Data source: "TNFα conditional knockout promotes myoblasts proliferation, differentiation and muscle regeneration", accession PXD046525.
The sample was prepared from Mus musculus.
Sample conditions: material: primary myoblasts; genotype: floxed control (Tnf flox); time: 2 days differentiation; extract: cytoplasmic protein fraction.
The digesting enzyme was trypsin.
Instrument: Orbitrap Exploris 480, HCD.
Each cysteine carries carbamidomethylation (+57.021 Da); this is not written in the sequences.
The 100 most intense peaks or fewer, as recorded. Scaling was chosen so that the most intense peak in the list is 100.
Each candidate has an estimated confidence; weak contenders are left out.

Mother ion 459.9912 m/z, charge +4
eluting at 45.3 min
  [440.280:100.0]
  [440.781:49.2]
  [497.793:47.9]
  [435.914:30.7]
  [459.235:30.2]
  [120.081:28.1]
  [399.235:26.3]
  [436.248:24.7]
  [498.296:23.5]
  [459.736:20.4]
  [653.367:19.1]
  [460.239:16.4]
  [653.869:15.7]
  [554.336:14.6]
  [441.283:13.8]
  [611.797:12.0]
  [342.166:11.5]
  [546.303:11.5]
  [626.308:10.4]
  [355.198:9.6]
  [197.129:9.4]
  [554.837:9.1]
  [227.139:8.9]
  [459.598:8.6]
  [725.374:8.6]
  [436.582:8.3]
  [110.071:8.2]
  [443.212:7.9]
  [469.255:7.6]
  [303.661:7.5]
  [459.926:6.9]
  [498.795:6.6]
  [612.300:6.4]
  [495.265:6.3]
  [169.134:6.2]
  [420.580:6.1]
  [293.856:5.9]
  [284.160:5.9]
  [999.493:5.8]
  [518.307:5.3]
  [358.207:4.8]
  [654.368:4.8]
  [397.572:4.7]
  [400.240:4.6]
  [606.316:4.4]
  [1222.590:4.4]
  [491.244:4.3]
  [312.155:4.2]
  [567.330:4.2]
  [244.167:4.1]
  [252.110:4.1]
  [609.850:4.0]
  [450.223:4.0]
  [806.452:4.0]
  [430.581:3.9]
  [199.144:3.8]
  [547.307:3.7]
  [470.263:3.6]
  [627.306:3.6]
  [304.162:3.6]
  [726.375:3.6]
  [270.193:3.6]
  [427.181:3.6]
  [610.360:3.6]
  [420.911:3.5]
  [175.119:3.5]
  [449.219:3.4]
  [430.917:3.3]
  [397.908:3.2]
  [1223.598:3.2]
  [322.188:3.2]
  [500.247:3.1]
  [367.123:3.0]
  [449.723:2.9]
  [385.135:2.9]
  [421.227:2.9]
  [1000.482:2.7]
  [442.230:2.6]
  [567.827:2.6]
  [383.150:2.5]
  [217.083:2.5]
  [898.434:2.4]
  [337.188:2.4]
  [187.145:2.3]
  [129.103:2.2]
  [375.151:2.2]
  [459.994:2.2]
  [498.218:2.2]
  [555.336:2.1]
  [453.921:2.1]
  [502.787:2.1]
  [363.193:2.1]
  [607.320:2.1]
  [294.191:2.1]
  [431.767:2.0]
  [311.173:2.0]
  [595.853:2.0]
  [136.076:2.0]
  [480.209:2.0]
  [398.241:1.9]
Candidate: EGSPALGLLGGSQAAQPGAR, very low, 35%; else something unlisted, medium, 65%
Peak identities: y(1) = 175.119, y(11) = 999.493, y(11)++ = 500.247, b(8) = 725.374, y(11)-H2O++ = 491.244, parent++++ = 459.994, b(8) 13C = 726.375